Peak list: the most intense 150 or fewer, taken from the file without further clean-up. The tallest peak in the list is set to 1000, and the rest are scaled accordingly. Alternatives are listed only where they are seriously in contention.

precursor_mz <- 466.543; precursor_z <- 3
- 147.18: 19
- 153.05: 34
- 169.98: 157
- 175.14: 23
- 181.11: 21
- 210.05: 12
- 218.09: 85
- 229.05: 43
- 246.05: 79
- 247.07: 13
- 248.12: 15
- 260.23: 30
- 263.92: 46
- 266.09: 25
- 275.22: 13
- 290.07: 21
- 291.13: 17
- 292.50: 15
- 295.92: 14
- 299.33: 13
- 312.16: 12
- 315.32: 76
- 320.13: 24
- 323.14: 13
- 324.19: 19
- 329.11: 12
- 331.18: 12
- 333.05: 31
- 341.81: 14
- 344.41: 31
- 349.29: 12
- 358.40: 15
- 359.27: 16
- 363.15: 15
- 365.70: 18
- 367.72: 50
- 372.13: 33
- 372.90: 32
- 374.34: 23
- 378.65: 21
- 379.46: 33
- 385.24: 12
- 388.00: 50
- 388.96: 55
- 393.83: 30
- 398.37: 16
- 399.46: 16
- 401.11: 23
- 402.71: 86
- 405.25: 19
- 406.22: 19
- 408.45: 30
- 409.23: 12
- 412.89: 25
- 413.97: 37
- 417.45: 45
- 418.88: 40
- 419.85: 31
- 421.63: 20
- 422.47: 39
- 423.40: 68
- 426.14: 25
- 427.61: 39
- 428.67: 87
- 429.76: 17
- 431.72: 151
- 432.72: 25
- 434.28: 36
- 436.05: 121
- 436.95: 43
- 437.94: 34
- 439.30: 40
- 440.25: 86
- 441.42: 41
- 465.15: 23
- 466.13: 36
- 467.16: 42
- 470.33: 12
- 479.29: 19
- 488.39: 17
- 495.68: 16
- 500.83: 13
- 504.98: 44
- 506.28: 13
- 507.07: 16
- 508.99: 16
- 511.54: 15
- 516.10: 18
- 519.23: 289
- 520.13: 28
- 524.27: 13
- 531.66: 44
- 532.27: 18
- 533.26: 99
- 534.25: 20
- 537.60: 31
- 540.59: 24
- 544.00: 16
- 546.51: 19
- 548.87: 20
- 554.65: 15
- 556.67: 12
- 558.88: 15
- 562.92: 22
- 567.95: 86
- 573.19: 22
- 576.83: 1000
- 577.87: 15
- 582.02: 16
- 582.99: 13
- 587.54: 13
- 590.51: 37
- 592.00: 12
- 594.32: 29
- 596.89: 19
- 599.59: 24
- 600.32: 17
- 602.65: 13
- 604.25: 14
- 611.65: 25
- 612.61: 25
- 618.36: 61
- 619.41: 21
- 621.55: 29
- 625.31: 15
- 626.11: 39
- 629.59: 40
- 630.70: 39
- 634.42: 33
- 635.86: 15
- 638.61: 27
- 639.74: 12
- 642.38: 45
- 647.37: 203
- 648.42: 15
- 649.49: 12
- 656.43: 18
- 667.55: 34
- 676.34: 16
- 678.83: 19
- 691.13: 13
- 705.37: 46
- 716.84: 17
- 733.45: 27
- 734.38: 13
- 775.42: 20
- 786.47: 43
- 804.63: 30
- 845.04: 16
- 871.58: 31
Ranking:
#1 NMSGHHSKPC[+57.0215]SR [99%]
Modifications: carbamidomethylation on C10
Molecular formula: C54H88N22O18S2
Calculated monoisotopic mass: 1396.6088 Da
Share of listed intensity explained: 38%
Backbone bonds with an ion: 7 of 11
Species: Mus musculus
Neutral mass: 1396.607 Da
Order taken from the database: G4-H5, H6-S7, P9-S11
Fragment assignments: 576.83 is y10(2+); 519.23 is y4; 647.37 is y5; 436.05 is y7(2+); 533.26 is y9(2+); 428.67 is y11(3+); 402.71 is b11-H2O(3+); 440.25 is b8(2+); 567.95 is y10-H2O(2+); 218.09 is a2; 246.05 is b2; 520.13 is y4 isotope; 175.14 is y1; 648.42 is y5 isotope

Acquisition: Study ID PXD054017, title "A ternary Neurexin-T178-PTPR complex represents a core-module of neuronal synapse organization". The study's record names Mus musculus and Rattus norvegicus. The sample: material: brain membrane fraction; treatment: affinity purification with anti-NRX1A; method: Orbitrap Elite, CID top10. Proteolysis: trypsin. Expect fragment mass errors of up to 0.5 m/z.